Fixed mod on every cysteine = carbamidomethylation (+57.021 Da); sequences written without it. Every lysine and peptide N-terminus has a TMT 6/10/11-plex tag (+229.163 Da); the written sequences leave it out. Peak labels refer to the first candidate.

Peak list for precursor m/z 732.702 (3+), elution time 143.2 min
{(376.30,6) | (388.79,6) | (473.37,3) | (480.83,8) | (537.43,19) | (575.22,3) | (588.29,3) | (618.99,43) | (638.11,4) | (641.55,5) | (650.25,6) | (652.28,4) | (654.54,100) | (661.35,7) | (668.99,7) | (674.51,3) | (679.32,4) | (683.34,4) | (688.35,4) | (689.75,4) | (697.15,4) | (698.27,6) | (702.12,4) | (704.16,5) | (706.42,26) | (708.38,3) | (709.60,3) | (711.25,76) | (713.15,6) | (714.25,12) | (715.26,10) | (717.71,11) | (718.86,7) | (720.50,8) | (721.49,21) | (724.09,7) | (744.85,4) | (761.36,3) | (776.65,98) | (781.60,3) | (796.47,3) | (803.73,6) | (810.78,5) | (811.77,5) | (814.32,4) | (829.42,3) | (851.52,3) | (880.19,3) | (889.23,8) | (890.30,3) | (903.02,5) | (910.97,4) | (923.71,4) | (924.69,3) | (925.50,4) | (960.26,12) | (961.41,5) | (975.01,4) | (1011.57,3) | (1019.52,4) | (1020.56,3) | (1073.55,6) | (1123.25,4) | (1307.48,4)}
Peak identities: 480.83 [y8++], 537.43 [b7++], 618.99 [y10++ or b8++], 654.54 [b9++], 679.32 [y5], 711.25 [b10++], 776.65 [y6], 814.32 [b5-H2O], 889.23 [y7], 890.30 [y7 isotope], 960.26 [y8 or b6], 1073.55 [b7], 1307.48 [b9]
Potential peptides:
* VEMENQIYAIPEDIM[+15.9949]R, probability 99%
Modifications: oxidation on M15
Elemental formula: C92[13C]4H155N22[15N]O31S2
Explained intensity: 57%
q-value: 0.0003
Taxon: Homo sapiens
Order not shown by the fragments: V1-I7, E12-R16

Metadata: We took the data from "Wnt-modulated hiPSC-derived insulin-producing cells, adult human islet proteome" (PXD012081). The sample material stems from Homo sapiens. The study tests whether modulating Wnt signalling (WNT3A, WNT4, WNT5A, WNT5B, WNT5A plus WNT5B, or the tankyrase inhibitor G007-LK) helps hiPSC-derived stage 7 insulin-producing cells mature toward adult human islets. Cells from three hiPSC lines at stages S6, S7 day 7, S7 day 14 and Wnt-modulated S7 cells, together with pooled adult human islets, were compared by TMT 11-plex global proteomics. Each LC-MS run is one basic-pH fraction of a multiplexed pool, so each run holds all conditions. The sample: run type: fraction series; material: hiPSC-derived pancreatic endocrine cells and adult pancreatic islets (mixed in TMT pool); extract: basic pH reversed-phase peptide fraction. The peptides come from proteins digested with trypsin. Data were collected with CID fragmentation on Orbitrap Fusion. MS2 resolution: low (0.5 m/z tolerance).